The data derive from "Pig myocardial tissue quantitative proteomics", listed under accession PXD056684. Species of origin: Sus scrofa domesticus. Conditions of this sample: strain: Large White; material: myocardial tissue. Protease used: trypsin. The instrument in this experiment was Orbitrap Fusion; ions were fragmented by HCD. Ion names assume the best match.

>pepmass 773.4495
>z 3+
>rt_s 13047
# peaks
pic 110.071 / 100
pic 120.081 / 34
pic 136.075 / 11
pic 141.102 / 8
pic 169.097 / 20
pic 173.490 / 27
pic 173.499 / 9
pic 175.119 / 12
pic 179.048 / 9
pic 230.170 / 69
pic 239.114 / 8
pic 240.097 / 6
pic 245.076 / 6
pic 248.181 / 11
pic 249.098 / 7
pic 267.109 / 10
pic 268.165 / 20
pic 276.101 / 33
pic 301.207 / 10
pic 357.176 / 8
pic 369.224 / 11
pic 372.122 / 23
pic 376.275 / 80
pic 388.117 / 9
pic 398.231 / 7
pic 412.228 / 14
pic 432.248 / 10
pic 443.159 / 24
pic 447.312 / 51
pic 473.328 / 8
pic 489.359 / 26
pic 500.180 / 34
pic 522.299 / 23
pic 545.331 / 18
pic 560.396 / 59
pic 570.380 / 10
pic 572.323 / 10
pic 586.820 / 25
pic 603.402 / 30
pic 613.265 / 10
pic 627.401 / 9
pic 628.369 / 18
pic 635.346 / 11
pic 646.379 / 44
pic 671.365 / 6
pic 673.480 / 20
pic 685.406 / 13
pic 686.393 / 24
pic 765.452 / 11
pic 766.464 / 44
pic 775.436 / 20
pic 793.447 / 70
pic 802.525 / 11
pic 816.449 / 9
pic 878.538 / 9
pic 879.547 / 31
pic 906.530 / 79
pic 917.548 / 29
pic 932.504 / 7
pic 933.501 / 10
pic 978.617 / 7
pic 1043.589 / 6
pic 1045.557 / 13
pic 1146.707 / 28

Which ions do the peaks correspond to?
  376.28 y1 +K[TMT6plex]
  489.36 y2 +L
  603.40 y3 +N
  766.46 y4 +Y
  879.55 y5 +L
  978.62 y6 +V
  1146.71 y8 +PA
  301.21 b1 +[TMT6plex]-A
  432.25 b2 +M
  545.33 b3 +L
  646.38 b4 +T
  793.45 b5 +F
  906.53 b6 +L
  1043.59 b7 +H
  522.30 b7++
  586.82 b8++ +E
  635.35 b9++ +P
  628.37 b4-H2O
  775.44 b5-H2O
  765.45 a5
  878.54 a6
  141.10 int. PA-CO
  169.10 int. PA
  239.11 int. HE-CO
  249.10 int. HE-H2O
  267.11 int. HE
  268.17 int. PAV
  110.07 imm. H
  120.08 imm. F
  136.08 imm. Y
  230.17 intact tag

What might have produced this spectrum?
[TMT6plex]-AMLTFLHEPAVLYNLK[TMT6plex] [confident]